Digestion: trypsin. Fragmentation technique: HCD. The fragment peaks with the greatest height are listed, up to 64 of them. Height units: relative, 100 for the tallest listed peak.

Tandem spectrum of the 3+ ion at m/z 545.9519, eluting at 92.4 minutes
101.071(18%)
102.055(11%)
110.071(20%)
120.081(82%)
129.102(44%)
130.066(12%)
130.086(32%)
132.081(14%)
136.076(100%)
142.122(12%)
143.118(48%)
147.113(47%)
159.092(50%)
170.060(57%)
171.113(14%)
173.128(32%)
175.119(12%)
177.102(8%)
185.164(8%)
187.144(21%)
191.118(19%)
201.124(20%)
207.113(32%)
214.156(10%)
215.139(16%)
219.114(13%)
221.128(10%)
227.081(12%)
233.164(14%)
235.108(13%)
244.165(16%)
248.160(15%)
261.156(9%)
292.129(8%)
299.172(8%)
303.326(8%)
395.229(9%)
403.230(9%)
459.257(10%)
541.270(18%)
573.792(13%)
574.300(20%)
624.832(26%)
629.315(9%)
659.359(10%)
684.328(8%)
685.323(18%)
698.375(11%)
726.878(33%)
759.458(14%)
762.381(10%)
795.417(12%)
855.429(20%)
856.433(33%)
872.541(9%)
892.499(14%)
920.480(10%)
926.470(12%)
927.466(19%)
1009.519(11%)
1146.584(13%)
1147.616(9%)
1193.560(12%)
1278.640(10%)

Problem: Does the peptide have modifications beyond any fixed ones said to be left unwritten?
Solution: Negative.

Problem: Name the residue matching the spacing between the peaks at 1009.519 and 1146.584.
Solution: Observed 137.065, residue mass 137.059, matched to histidine (H).

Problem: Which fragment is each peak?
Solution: y1 at 147.113 | y2 at 248.160 | y3 at 395.229 | y7 at 795.417 | y9 at 1009.519 | y10 at 1146.584 | y10++ at 573.792 | b2 at 215.139 | y1-H2O at 129.102 | y1-NH3 at 130.086 | y11-NH3++ at 629.315 | a2 at 187.144 | Q immonium at 101.071 | H immonium at 110.071 | F immonium at 120.081

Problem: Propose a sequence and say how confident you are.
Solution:
1. ITFQHDVDLTAFTK (firm, 99%)

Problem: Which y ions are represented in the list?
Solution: y1, y2, y3, y7, y9 and y10.